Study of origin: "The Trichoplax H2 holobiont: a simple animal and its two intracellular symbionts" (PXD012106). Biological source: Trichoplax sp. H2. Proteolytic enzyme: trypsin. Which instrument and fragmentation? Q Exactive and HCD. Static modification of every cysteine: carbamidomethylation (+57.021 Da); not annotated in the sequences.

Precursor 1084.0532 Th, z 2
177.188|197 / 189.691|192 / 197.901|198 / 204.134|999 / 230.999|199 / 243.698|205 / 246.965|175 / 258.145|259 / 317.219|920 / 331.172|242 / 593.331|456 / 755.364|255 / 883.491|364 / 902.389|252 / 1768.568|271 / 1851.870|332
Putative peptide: SSRPATAVLYGNDEIFEIGK (highly likely, 90%)
PTMs: none; Matched intensity: 54%; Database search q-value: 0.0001; Neutral mass: 2166.092 Da; Order taken from the database: S1-R3, P4-L9, Y10-I15, F16-E17, G19-K20
Explained peaks:
204.134 y2
317.219 y3
331.172 b3
593.331 y5
883.491 b9